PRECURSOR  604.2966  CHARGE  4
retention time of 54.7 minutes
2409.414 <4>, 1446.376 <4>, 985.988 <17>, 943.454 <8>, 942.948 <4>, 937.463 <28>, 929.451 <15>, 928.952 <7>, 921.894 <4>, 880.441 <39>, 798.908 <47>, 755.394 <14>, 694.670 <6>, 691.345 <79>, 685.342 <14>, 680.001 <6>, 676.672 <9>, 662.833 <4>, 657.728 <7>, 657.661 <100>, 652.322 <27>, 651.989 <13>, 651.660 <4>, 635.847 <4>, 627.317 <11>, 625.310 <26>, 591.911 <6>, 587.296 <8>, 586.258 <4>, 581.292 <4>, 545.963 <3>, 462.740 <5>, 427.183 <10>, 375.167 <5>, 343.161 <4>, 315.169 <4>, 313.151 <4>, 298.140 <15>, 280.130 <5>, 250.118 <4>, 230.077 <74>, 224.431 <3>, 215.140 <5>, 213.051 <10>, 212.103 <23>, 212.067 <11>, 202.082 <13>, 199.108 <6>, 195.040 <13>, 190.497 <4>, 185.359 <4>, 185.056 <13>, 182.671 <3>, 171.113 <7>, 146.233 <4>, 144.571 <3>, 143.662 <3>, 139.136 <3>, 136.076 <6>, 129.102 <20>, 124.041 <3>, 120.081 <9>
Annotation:
y18+++ 657.66
y13++ 691.35
b2 230.08
y15++ 798.91
y16++ 880.44
y17++ 937.46
y17+++ 625.31
int PN 212.10
y18++ 985.99
y17-NH3++ iso1 929.45
y14++ 755.39
a2 202.08
b2-H2O 212.07
y11++ 627.32
b2-NH3 213.05
b4-NH3 427.18
imm F 120.08
y16+++ 587.30
y17-NH3++ 928.95
int TP-CO 171.11
int TP 199.11
imm Y 136.08
int PNY 375.17
int IT 215.14
y8++ 462.74
b3 343.16
y12++ 662.83
a3 315.17
int TPN 313.15
Proposed sequence: DNITPNYSKGASIERSTFNSRG (confident)
Modifications: none
Molecular formula: C101H160N32O37
Precursor mass error: -2.0 ppm
Backbone bonds with an ion: 11 of 21
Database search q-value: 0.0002
Precursor neutral mass: 2413.157 Da
Order not fixed by the main ion series: D1-N2, S12-E14, R15-G22

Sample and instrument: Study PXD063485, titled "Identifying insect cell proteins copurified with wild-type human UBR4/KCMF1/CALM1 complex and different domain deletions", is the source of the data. The biological source of the sample is Trichoplusia ni. Sample conditions: strain: High Five cells; material: purified recombinant human UBR4/KCMF1/CALM1 complex with copurified insect proteins; extract: HisTrap affinity and size-exclusion purification. The proteins were cleaved with Asp-N. Instrument and fragmentation method: Orbitrap Exploris 480, HCD.